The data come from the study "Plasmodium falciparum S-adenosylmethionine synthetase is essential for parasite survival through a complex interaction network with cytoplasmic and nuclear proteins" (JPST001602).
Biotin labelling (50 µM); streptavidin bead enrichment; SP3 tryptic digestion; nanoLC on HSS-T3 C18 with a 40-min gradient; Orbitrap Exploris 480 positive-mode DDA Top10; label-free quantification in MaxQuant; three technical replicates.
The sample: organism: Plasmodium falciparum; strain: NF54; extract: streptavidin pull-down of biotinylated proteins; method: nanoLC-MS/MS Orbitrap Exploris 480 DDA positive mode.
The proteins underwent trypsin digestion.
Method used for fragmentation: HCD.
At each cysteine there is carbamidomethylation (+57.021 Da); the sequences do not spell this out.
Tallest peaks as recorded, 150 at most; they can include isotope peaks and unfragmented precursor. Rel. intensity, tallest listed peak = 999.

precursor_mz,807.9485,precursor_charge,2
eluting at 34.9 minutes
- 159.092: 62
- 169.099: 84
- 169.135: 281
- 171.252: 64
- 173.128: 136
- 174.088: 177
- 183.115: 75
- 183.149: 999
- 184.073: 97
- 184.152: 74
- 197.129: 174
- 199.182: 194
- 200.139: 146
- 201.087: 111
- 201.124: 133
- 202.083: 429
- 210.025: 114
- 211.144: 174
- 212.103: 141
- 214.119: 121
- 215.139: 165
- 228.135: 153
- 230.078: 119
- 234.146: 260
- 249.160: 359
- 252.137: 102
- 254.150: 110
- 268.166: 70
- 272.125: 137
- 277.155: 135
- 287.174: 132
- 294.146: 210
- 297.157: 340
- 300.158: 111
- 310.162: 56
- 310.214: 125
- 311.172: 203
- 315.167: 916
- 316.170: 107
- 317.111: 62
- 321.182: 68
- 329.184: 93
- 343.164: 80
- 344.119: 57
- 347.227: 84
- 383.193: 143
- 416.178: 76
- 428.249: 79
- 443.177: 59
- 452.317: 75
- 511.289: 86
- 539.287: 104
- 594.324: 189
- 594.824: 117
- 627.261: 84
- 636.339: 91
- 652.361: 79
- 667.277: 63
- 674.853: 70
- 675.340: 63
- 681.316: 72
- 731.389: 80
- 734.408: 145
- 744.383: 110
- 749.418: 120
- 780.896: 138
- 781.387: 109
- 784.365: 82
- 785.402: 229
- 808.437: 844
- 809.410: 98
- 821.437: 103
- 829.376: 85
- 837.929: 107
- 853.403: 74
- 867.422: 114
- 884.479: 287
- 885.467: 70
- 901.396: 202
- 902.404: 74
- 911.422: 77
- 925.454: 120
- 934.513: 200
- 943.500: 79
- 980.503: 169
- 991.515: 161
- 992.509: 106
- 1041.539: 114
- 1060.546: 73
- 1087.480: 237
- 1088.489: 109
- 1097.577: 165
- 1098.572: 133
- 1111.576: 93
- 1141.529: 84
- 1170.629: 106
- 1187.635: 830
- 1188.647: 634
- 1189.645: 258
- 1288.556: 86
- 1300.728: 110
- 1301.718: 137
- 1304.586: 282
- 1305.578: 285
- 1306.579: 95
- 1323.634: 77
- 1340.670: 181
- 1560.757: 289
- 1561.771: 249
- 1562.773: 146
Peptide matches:
  NSILPVQENNFLVK | 0.90
Elemental formula: C73H119N19O22 | Theoretical neutral mass: 1613.8777 Da | Mass error: +2.9 ppm | Matched intensity: 27% | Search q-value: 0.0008
Fragment matches:
174.09 → a2
184.07 → b2-18
202.08 → b2
287.17 → a3
297.16 → b3-18
310.21 → int LPV
315.17 → b3
316.17 → b3 13C
428.25 → b4
594.32 → y10^2
594.82 → y10^2 13C
734.41 → y6
991.52 → y8
1170.63 → y10-17
1187.64 → y10
1188.65 → y10 13C
1189.65 → y10 13C2
1300.73 → y11